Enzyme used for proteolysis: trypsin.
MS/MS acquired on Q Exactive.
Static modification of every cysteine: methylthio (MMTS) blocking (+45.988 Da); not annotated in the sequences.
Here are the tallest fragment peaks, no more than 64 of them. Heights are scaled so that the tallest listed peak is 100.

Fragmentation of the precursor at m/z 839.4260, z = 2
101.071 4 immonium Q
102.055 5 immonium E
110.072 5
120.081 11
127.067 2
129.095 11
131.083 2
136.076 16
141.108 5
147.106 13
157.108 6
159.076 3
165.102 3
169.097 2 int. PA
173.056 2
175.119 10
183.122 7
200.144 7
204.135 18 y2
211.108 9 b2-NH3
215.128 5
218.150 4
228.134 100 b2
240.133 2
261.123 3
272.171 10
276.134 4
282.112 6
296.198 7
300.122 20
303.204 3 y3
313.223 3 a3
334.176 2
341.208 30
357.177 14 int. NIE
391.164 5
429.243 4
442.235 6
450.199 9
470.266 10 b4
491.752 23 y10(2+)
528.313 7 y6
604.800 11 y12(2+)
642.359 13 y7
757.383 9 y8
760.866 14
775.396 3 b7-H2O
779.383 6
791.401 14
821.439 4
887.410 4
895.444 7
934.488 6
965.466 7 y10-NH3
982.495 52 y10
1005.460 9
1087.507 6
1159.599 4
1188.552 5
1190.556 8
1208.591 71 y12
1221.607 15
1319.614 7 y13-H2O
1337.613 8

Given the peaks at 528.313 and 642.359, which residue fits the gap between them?
Taking the difference yields 114.046, in agreement with asparagine (N), residue mass 114.043.

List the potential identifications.
INIEPEPQDNGPAVGK
Confidence: confident
Alternative assignments: none

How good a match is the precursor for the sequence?
The theoretical value, m/z 839.4258, yields a relative error of +0.3 ppm.

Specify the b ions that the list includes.
b2 and b4.

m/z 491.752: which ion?
The peak at m/z 491.752 is the ion y10(2+), which here means the last 10 residues (PQDNGPAVGK), charge 2+.